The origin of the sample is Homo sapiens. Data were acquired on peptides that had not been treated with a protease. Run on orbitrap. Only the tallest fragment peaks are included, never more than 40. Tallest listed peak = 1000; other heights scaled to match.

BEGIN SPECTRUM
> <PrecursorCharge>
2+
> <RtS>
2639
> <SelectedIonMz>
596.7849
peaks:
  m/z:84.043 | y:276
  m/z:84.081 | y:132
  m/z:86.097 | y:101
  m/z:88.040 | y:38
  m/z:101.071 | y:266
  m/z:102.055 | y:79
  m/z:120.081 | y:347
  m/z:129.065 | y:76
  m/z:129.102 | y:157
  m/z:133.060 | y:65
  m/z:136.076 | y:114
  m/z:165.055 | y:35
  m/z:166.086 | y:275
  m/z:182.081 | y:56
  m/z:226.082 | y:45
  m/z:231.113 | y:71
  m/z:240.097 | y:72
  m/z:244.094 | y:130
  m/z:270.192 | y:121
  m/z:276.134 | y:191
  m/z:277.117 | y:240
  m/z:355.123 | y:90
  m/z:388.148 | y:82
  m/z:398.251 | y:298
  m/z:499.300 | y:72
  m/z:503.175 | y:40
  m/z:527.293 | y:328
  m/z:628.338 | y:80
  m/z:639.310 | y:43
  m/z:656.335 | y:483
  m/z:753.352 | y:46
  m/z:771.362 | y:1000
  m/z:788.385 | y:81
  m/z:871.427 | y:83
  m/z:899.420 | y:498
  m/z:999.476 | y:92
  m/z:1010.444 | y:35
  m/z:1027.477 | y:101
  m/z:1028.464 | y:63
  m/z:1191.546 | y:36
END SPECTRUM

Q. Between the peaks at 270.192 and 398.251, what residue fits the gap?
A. The spacing of 128.059 matches glutamine (Q), whose residue mass is 128.059.

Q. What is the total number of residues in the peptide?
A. 9 amino acid residues.

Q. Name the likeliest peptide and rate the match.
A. RLQEEDQQF, 99%

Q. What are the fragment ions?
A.
771.362	b6
899.420	b7
656.335	b5
120.081	immonium F
527.293	b4
398.251	b3
84.043	immonium E-H2O
166.086	y1
101.071	immonium Q
277.117	y2-NH3
276.134	y2-H2O
244.094	internal DQ
270.192	b2
1027.477	b8
86.097	immonium L/I
871.427	a7
628.338	a5
102.055	immonium E
499.300	a4
753.352	b6-H2O
639.310	b5-NH3
88.040	immonium D
1010.444	b8-NH3

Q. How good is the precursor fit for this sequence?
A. Calculated m/z 596.7833 implies an error of +2.7 ppm.

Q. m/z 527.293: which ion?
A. At m/z 527.293: b4, corresponding to the first 4 residues (RLQE), charge 1+.